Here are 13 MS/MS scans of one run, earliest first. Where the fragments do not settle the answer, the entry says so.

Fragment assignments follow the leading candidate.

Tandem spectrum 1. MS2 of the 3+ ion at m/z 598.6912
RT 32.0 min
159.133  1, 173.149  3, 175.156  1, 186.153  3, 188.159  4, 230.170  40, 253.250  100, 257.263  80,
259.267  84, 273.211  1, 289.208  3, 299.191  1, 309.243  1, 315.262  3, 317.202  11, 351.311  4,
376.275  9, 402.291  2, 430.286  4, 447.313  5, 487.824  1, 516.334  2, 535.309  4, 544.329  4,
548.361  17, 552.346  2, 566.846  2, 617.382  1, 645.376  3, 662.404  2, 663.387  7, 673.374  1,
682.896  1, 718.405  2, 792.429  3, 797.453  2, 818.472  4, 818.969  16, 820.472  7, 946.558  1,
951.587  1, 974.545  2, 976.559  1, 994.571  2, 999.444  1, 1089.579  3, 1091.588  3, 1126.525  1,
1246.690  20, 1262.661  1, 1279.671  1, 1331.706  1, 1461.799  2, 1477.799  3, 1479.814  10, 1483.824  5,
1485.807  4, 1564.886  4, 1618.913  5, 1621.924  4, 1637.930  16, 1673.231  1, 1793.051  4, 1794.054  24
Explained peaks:
* 376.275 = y1 +K(tmt)
* 447.313 = y2 +A
* 548.361 = y3 +T
* 663.387 = y4 +D
* 792.429 = y5 +E
* 682.896 = y8++ +NTK(tmt)
* 317.202 = b1 +(tmt)-S
* 430.286 = b2 +L
* 544.329 = b3 +N
* 645.376 = b4 +T
* 289.208 = a1
* 402.291 = a2
* 516.334 = a3
* 617.382 = a4
* 1794.054 = precursor
* 230.170 = tag ion
Candidate peptides:
1) (tmt)-SLNTK(tmt)EDTAK(tmt)	99%
Chemical formula: C69[13C]12H139N16[15N]3O25
Bonds covered: 9 of 9
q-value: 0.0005

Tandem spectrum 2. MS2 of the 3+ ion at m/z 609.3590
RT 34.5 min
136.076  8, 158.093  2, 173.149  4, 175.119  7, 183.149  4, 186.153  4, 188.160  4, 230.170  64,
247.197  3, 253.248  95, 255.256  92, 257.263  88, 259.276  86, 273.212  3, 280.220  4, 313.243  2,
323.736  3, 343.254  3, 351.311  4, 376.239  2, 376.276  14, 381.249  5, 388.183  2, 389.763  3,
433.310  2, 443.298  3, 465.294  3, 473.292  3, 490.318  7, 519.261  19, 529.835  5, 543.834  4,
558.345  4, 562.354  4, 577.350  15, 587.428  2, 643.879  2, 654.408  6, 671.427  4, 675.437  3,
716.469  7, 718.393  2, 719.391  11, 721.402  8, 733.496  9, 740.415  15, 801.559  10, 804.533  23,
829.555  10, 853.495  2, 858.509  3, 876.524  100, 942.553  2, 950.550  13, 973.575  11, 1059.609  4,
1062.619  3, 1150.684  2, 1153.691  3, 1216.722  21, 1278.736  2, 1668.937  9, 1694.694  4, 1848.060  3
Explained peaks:
* 376.276 = y1 +K(tmt)
* 490.318 = y2 +N
* 577.350 = y3 +S
* 740.415 = y4 +Y
* 853.495 = y5 +I
* 950.550 = y6 +P
* 587.428 = b1 +(tmt)-K(tmt)
* 381.249 = b3++ +SS
* 876.524 = b4 +D
* 973.575 = b5 +P
* 543.834 = b6++ +I
* 473.292 = y2-NH3
* 858.509 = b4-H2O
* 733.496 = a3
* 136.076 = imm. Y
* 230.170 = tag ion
Candidate peptides:
1) (tmt)-K(tmt)SSDPIYSNK(tmt)	99%
Chemical formula: C73[13C]12H139N16[15N]3O24
Bonds covered: 8 of 9
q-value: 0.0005

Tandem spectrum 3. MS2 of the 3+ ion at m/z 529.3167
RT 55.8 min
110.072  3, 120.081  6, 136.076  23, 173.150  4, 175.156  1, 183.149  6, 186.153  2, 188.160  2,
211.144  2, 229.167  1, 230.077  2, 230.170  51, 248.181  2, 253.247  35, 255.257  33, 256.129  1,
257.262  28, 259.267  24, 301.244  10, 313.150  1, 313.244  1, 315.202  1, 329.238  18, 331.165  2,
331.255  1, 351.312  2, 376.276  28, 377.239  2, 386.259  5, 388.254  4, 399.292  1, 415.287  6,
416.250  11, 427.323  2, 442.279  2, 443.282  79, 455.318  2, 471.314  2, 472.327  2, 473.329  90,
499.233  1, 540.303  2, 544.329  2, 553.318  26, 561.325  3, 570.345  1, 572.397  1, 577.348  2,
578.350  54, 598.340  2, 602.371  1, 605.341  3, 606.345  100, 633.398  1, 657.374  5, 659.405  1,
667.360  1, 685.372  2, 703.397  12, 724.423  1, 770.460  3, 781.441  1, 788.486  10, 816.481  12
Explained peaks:
* 376.276 = y1 +K(tmt)
* 473.329 = y2 +P
* 570.345 = y3 +D(-h2o)
* 657.374 = y4 +S
* 770.460 = y5 +I
* 442.279 = y6++ +I
* 329.238 = b1 +(tmt)-V
* 443.282 = b2 +N
* 606.345 = b3 +Y
* 703.397 = b4 +P
* 816.481 = b5 +I
* 455.318 = y2-H2O
* 553.318 = y3-NH3
* 301.244 = a1
* 415.287 = a2
* 578.350 = a3
* 788.486 = a5
* 183.149 = internal PI-CO
* 211.144 = internal PI
* 136.076 = imm. Y
* 230.170 = tag ion
Candidate peptides:
1) (tmt)-VNYPIISD(-h2o)PK(tmt)	80%
2) (tmt)-VNYPIIS(-h2o)DPK(tmt)	5%
The doubt is over which residue is modified.
Organism: Pisum sativum

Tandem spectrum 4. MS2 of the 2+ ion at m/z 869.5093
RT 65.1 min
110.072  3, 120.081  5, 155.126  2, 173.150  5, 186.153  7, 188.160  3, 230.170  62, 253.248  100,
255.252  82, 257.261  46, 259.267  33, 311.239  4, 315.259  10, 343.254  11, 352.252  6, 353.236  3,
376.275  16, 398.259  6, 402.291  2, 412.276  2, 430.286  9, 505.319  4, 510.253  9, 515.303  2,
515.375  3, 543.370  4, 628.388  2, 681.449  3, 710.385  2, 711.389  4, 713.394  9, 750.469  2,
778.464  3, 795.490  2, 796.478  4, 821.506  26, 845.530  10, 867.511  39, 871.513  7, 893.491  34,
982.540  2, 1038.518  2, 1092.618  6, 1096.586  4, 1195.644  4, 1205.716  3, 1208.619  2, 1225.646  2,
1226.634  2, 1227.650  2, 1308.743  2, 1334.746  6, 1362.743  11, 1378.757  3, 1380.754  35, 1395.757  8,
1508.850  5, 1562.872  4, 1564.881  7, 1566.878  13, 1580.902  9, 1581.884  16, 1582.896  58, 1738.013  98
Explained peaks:
* 376.275 = y1 +K(tmt)
* 505.319 = y2 +E
* 845.530 = y6
* 982.540 = y7 +D(na)
* 1096.586 = y8 +N
* 1195.644 = y9 +V
* 1308.743 = y10 +L
* 1395.757 = y11 +S
* 343.254 = b1 +(tmt)-L
* 430.286 = b2 +S
* 543.370 = b3 +L
* 893.491 = b6 +VND(na)
* 1362.743 = b11
* 412.276 = b2-H2O
* 315.259 = a1
* 402.291 = a2
* 515.375 = a3
* 1334.746 = a11
* 1738.013 = precursor
* 230.170 = tag ion
Candidate peptides:
1) (tmt)-LSLVNDGGIIEK(tmt) + a sodium ion in place of a proton (+21.982 Da) (site open)	90%

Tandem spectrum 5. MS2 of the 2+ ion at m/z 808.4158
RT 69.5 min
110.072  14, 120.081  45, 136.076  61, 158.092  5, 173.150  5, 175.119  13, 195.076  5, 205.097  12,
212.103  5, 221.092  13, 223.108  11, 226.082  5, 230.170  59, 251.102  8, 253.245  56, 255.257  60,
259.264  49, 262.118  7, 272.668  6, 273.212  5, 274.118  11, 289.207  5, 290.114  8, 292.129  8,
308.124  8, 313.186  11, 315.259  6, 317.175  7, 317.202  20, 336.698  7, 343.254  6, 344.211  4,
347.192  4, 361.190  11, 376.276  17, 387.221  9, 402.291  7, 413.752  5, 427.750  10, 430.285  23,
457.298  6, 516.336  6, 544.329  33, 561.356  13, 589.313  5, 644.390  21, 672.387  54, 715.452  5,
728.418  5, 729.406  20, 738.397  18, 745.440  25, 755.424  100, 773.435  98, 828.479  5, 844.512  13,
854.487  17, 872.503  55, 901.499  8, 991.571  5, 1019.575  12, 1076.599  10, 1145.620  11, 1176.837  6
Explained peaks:
* 317.202 = b1 +(tmt)-S
* 430.285 = b2 +L
* 544.329 = b3 +N
* 672.387 = b4 +Q
* 773.435 = b5 +T
* 872.503 = b6 +V
* 1019.575 = b7 +F
* 1076.599 = b8 +G
* 755.424 = b5-H2O
* 854.487 = b6-H2O
* 1145.620 = b9-H2O
* 289.207 = a1
* 402.291 = a2
* 516.336 = a3
* 644.390 = a4
* 745.440 = a5
* 844.512 = a6
* 991.571 = a7
* 205.097 = internal FG
* 221.092 = internal YG
* 223.108 = internal SY-CO
* 251.102 = internal SY
* 274.118 = internal FGS-H2O
* 290.114 = internal GSY-H2O
* 292.129 = internal FGS
* 308.124 = internal GSY
* 120.081 = imm. F
* 136.076 = imm. Y
* 230.170 = tag ion
Candidate peptides:
1) (tmt)-SLNQTVFGSYGVD	99%
Chemical formula: C69[13C]4H111N16[15N]O24
Bonds covered: 8 of 12
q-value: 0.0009
Organism: Pisum sativum

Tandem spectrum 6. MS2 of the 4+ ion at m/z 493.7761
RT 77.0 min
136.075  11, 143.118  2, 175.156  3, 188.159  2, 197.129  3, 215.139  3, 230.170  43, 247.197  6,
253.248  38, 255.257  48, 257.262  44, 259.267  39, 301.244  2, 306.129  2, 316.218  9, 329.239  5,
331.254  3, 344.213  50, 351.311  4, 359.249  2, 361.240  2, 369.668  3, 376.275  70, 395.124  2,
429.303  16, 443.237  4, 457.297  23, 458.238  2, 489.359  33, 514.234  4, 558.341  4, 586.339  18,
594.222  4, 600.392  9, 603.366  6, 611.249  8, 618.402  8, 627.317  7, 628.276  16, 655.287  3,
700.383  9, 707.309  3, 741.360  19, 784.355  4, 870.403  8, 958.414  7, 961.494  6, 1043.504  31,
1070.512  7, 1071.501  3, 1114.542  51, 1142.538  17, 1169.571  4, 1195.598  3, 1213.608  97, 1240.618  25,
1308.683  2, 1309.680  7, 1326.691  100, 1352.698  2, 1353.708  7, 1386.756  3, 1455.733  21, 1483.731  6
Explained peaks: -
Candidate peptides: unassigned

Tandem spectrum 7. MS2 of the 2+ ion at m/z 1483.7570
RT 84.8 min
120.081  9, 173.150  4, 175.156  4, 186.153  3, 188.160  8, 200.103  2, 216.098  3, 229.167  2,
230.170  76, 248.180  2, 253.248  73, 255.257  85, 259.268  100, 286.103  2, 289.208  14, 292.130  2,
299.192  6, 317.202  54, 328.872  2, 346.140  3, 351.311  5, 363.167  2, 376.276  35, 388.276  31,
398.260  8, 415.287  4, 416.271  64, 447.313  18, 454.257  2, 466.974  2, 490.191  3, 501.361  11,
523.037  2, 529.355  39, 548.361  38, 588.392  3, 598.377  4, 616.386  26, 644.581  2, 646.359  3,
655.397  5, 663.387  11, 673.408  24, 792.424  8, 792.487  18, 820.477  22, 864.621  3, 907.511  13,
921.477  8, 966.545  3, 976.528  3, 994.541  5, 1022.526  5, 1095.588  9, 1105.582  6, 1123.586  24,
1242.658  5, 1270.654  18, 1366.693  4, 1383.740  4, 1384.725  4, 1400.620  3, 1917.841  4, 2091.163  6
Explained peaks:
* 376.276 = y1 +K(tmt)
* 447.313 = y2 +A
* 548.361 = y3 +T
* 663.387 = y4 +D
* 792.424 = y5 +E
* 921.477 = y6 +E
* 1022.526 = y7 +T
* 317.202 = b1 +(tmt)-S
* 416.271 = b2 +V
* 529.355 = b3 +L
* 616.386 = b4 +S
* 673.408 = b5 +G
* 820.477 = b6 +F
* 907.511 = b7 +S
* 994.541 = b8 +S
* 1123.586 = b9 +E
* 1270.654 = b10 +F
* 1383.740 = b11 +L
* 646.359 = y4-NH3
* 398.260 = b2-H2O
* 598.377 = b4-H2O
* 655.397 = b5-H2O
* 976.528 = b8-H2O
* 1105.582 = b9-H2O
* 289.208 = a1
* 388.276 = a2
* 501.361 = a3
* 588.392 = a4
* 792.487 = a6
* 966.545 = a8
* 1095.588 = a9
* 1242.658 = a10
* 200.103 = internal AQ
* 216.098 = internal NT
* 292.130 = internal SGF
* 363.167 = internal TFN
* 120.081 = imm. F
* 230.170 = tag ion
Candidate peptides:
1) (tmt)-SVLSGFSSEFLAQTFNTEEDTAK(tmt)	99%
Chemical formula: C126[13C]8H206N28[15N]2O45
Bonds covered: 18 of 22
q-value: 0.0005

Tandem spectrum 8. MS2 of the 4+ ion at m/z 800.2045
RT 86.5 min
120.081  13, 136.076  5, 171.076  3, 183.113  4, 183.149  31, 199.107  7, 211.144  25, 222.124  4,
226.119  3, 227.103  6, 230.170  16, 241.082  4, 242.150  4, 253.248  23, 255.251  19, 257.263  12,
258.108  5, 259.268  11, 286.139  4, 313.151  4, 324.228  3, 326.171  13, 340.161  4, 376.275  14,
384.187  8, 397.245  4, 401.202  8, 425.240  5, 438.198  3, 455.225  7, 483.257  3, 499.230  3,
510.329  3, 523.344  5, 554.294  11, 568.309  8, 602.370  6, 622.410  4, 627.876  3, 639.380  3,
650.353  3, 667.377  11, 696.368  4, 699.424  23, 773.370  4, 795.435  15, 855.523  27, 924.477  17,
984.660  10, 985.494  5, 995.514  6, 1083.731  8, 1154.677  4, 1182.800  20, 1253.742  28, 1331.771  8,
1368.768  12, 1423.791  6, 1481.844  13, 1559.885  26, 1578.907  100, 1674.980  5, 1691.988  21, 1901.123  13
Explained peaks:
* 376.275 = y1 +K(tmt)
* 602.370 = y3 +PE
* 699.424 = y4 +P
* 855.523 = y5 +R
* 1154.677 = y8 +LAD
* 1253.742 = y9 +V
* 1368.768 = y10 +D
* 1481.844 = y11 +L
* 1578.907 = y12 +P
* 1691.988 = y13 +L
* 483.257 = b5
* 554.294 = b6 +A
* 667.377 = b7 +L
* 795.435 = b8 +Q
* 924.477 = b9 +E
* 995.514 = b10 +A
* 650.353 = b7-NH3
* 639.380 = a7
* 183.149 = internal PI-CO
* 199.107 = internal PT
* 211.144 = internal PI
* 227.103 = internal PE
* 242.150 = internal LQ
* 258.108 = internal QE
* 286.139 = internal STP
* 313.151 = internal PTN
* 324.228 = internal PIL
* 326.171 = internal PLD
* 384.187 = internal PTNA
* 401.202 = internal EALS
* 425.240 = internal PLDV
* 455.225 = internal PTNAA
* 568.309 = internal PTNAAL
* 230.170 = tag ion
Candidate peptides:
1) VPTNAALQEALSTPILPLDVLADRPPEK(tmt)	99%
Chemical formula: C141[13C]4H242N35[15N]O44
Bonds covered: 16 of 27
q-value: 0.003
Organism: Pisum sativum

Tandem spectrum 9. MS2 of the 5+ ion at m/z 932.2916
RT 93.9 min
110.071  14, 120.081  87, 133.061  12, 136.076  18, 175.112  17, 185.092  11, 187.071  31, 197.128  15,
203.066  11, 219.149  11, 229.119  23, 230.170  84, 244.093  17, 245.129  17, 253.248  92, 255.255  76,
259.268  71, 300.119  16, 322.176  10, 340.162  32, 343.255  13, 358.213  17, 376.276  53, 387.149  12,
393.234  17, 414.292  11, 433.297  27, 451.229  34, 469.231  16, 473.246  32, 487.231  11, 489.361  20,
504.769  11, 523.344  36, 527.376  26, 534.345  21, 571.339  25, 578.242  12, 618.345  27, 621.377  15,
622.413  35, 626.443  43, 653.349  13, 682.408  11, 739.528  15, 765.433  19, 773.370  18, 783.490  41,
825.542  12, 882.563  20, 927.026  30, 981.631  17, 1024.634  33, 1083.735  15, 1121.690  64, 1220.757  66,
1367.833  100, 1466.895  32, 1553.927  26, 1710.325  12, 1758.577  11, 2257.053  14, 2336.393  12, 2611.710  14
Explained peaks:
* 376.276 = y1 +K(tmt)
* 433.297 = y2 +G
* 534.345 = y3 +T
* 621.377 = y4 +S
* 765.433 = y6 +GS
* 1024.634 = b7
* 1121.690 = b8 +P
* 1220.757 = b9 +V
* 1367.833 = b10 +F
* 1466.895 = b11 +V
* 1553.927 = b12 +S
* 927.026 = b15++ +PSD
* 300.119 = internal PSD
* 358.213 = internal PFL
* 387.149 = internal SPSD
* 120.081 = imm. F
* 230.170 = tag ion
Candidate peptides:
1) (tmt)-RVPILSEPVFVSPSDVVESDEDFSASPFLLVTDSGSSTGK(tmt) selected as M+2	90%
Chemical formula: C202[13C]8H330N46[15N]2O70
Bonds covered: 12 of 39
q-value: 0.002
Organism: Pisum sativum

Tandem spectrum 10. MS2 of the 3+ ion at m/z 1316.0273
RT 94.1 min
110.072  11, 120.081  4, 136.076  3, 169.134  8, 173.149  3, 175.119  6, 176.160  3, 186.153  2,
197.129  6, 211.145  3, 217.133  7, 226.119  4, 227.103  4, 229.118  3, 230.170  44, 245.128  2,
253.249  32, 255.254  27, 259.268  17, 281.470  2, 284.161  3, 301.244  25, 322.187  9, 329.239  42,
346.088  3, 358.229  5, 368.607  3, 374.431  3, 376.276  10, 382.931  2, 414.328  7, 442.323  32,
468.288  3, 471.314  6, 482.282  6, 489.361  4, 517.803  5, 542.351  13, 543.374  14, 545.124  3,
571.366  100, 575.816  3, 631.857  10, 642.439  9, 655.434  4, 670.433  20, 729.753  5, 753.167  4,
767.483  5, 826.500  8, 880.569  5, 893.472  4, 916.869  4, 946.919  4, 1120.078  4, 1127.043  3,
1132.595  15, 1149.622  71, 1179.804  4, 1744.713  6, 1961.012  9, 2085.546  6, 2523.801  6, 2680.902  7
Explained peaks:
* 376.276 = y1 +K(tmt)
* 489.361 = y2 +L
* 358.229 = b2 +(tmt)-GA
* 471.314 = b3 +I
* 542.351 = b4 +A
* 655.434 = b5 +I
* 826.500 = b7 +GN
* 482.282 = b8++ +H
* 517.803 = b9++ +A
* 1149.622 = b10 +D
* 631.857 = b11++ +I
* 1132.595 = b10-NH3
* 346.088 = internal DDD
* 110.072 = imm. H
* 120.081 = imm. F
* 136.076 = imm. Y
* 230.170 = tag ion
Candidate peptides:
1) (tmt)-GAIAIGNHADIVVWQPEVEFDLDDDYPVFLK(tmt) selected as M+2	90%
Chemical formula: C178[13C]8H277N39[15N]2O53
Bonds covered: 11 of 30
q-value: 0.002
Organism: Pisum sativum

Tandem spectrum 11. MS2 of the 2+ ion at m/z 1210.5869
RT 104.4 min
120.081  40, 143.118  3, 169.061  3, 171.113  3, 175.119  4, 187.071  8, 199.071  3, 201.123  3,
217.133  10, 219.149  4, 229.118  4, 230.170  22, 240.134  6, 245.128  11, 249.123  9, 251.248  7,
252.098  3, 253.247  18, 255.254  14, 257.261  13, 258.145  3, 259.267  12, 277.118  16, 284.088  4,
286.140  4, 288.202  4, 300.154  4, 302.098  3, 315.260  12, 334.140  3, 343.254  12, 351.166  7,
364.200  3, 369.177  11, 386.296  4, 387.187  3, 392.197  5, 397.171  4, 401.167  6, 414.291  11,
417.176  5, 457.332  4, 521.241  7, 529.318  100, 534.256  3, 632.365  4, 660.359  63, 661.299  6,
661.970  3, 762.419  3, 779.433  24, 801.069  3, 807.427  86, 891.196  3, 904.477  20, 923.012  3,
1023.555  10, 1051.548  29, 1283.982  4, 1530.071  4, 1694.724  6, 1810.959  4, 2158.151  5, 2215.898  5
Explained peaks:
* 343.254 = b1 +(tmt)-I
* 414.291 = b2 +A
* 529.318 = b3 +D
* 660.359 = b4 +M
* 807.427 = b5 +F
* 904.477 = b6 +P
* 1051.548 = b7 +F
* 315.260 = a1
* 386.296 = a2
* 632.365 = a4
* 779.433 = a5
* 1023.555 = a7
* 143.118 = internal GI-CO
* 171.113 = internal GI
* 187.071 = internal AD
* 201.123 = internal TV
* 217.133 = internal FP-CO
* 229.118 = internal ID
* 240.134 = internal GTV-H2O
* 245.128 = internal FP
* 249.123 = internal FE-CO
* 258.145 = internal GTV
* 277.118 = internal FE
* 286.140 = internal GID
* 300.154 = internal IDA
* 334.140 = internal FEG
* 387.187 = internal EGTV
* 392.197 = internal FPF
* 521.241 = internal PFFE
* 120.081 = imm. F
* 230.170 = tag ion
Candidate peptides:
1) (tmt)-IADMFPFFEGTVFENGIDAA	80%

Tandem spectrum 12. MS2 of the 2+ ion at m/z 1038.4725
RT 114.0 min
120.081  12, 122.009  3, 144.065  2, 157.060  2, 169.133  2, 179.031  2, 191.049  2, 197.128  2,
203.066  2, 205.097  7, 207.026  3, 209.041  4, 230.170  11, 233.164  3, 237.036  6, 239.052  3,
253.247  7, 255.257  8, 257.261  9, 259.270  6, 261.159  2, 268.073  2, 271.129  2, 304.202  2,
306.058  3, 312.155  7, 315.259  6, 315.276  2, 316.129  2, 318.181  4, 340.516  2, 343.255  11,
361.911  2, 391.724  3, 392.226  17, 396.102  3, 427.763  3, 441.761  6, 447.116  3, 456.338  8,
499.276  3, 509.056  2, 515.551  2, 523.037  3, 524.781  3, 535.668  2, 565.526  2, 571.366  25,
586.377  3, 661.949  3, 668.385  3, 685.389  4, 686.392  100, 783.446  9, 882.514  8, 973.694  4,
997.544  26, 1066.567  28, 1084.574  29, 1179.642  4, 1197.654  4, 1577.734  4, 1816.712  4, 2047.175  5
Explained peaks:
* 239.052 = y2 +C[+45.9877]A
* 343.255 = b1 +[+229.1629]-L
* 456.338 = b2 +L
* 571.366 = b3 +D
* 686.392 = b4 +D
* 783.446 = b5 +P
* 882.514 = b6 +V
* 997.544 = b7 +D
* 1084.574 = b8 +S
* 1197.654 = b9 +I
* 668.385 = b4-H2O
* 1066.567 = b8-H2O
* 1179.642 = b9-H2O
* 315.259 = a1
* 169.133 = internal PV-CO
* 179.031 = internal GC[+45.9877]-CO
* 197.128 = internal PV
* 203.066 = internal DS
* 205.097 = internal FG
* 207.026 = internal GC[+45.9877]
* 209.041 = internal C[+45.9877]S-CO
* 233.164 = internal IF-CO
* 237.036 = internal C[+45.9877]S
* 261.159 = internal IF
* 312.155 = internal DPV
* 318.181 = internal IFG
* 120.081 = imm. F
* 230.170 = tag ion
Candidate peptides:
1) [+229.1629]-LLDDPVDSIIFGC[+45.9877]SSC[+45.9877]A	90%
Organism: Pisum sativum

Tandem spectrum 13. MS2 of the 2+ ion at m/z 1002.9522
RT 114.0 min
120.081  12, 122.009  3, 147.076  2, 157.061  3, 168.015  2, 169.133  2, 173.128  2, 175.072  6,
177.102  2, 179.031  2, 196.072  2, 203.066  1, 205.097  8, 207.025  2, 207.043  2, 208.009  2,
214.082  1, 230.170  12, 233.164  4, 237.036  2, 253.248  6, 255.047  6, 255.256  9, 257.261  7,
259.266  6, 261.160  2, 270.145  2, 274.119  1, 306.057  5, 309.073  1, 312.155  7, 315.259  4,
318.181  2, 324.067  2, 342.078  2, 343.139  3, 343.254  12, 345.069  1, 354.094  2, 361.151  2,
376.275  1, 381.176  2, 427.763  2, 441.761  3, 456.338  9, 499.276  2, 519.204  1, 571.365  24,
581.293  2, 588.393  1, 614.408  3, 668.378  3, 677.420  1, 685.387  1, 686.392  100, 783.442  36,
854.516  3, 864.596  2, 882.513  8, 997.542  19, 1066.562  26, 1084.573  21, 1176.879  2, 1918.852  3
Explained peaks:
* 168.015 = y1 +C[+45.9877]
* 255.047 = y2 +S
* 342.078 = y3 +S
* 343.254 = b1 +[+229.1629]-L
* 456.338 = b2 +L
* 571.365 = b3 +D
* 686.392 = b4 +D
* 783.442 = b5 +P
* 882.513 = b6 +V
* 997.542 = b7 +D
* 1084.573 = b8 +S
* 237.036 = y2-H2O
* 324.067 = y3-H2O
* 668.378 = b4-H2O
* 1066.562 = b8-H2O
* 315.259 = a1
* 854.516 = a6
* 147.076 = internal SS-CO
* 157.061 = internal SS-H2O
* 175.072 = internal SS
* 177.102 = internal FG-CO
* 179.031 = internal GC[+45.9877]-CO
* 203.066 = internal DS
* 205.097 = internal FG
* 207.025 = internal GC[+45.9877]
* 233.164 = internal IF-CO
* 261.160 = internal IF
* 312.155 = internal DPV
* 318.181 = internal IFG
* 354.094 = internal FGC[+45.9877]
* 120.081 = imm. F
* 230.170 = tag ion
Candidate peptides:
1) [+229.1629]-LLDDPVDSIIFGC[+45.9877]SSC[+45.9877]	90%
Organism: Pisum sativum

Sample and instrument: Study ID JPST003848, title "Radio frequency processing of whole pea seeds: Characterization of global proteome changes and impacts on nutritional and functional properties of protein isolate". Species of origin: Lathyrus oleraceus subsp. oleraceus. Experimental condition: material: seed protein isolate. Peptides were generated by digestion with trypsin. For these measurements the instrument was Q Exactive.